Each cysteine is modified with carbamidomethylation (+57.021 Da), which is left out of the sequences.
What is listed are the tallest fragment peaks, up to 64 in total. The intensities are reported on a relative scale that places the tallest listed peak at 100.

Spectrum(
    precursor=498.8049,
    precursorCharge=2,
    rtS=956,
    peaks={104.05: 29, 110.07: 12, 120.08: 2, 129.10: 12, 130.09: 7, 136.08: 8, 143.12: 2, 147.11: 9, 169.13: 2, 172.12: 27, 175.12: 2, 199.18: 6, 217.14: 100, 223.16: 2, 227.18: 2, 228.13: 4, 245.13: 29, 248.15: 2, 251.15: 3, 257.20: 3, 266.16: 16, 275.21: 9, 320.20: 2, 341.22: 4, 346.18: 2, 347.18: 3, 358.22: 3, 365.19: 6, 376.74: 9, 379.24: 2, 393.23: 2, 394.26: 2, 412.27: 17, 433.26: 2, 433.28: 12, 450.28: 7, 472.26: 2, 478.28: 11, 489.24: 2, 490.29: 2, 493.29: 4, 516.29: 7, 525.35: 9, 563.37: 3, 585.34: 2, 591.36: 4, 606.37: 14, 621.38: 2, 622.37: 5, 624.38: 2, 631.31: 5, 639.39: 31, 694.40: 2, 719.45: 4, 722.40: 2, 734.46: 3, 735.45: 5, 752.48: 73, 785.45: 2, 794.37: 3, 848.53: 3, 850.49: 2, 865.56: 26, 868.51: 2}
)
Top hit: MLLNLHKK
Posterior probability: 99%
Mods: none; Molecular formula: C45H81N13O10S; Calculated mass: 995.5950 Da; Mass error: +0.2 ppm; Explained intensity: 81%; Protein: 26S proteasome non-ATPase regulatory subunit 14 (PSMD14, O00487); Organism: Homo sapiens; Neutral mass: 995.595 Da; Order not fixed by the main ion series: none
Annotation: 147.11 is y1, 275.21 is y2, 412.27 is y3, 525.35 is y4, 639.39 is y5, 320.20 is y5++, 752.48 is y6, 376.74 is y6++, 865.56 is y7, 433.28 is y7++, 245.13 is b2, 358.22 is b3, 472.26 is b4, 585.34 is b5, 722.40 is b6, 850.49 is b7, 129.10 is y1-H2O, 130.09 is y1-NH3, 257.20 is y2-H2O, 394.26 is y3-H2O, 622.37 is y5-NH3, 735.45 is y6-NH3, 848.53 is y7-NH3, 217.14 is a2, 694.40 is a6, 490.29 is precursor-NH3++, 199.18 is int LL-CO, 223.16 is int LH-CO, 227.18 is int LL, 228.13 is int LN, 251.15 is int LH, 266.16 is int HK, 341.22 is int LLN, 365.19 is int NLH, 379.24 is int LHK, 478.28 is int LNLH, 493.29 is int NLHK, 104.05 is M immonium, 110.07 is H immonium

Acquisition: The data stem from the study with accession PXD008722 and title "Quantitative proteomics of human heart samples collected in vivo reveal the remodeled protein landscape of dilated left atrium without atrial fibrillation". Sample organism: Homo sapiens. Sample details: material: right atrium biopsy; clinical group: mitral valve regurgitation; fraction: 7. Proteolysis was carried out with trypsin. Mass spectrometer Q Exactive, fragmentation HCD.